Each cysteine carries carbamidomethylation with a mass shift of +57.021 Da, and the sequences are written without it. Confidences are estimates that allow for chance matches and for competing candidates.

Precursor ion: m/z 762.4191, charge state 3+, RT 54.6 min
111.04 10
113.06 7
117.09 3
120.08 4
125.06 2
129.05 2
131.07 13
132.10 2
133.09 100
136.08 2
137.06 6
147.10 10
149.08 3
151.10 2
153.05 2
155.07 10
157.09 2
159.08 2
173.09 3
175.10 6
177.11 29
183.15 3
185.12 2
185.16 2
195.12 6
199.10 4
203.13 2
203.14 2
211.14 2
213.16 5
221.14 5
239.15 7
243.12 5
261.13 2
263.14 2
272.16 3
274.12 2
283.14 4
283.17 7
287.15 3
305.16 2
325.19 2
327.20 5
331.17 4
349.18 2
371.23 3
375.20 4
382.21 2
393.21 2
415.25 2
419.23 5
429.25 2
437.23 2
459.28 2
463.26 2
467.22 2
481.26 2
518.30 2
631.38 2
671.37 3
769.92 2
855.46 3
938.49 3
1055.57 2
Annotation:
y1: 132.10
y2: 203.14
y7: 671.37
y9: 855.46
b2: 173.09
b3: 272.16
b4: 419.23
b5: 518.30
b6: 631.38
y4-H2O: 371.23
immonium F: 120.08
Likeliest peptide: TAVFVLSTLQQIEPSPGQVSAL
Probability: 90%
Mods: none
Chemical formula: C103H169N25O33
Calculated mass: 2284.2315 Da
Precursor mass error: +1.8 ppm
Matched intensity: 9%
Bond coverage: 9 of 21
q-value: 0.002
Observed mass: 2284.235 Da
Specificity: one end was not made by the enzyme
Stretches of unproven order: T1-A2, S7-E13, P14-S15, P16-S20

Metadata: Sample species: Arabidopsis thaliana. The sample: material: anthers; time: flower stage 12-15; genotype: wild type; extract: anti-FLAG immunoprecipitation. Protease for the digest: trypsin. Data were collected with HCD fragmentation on LTQ.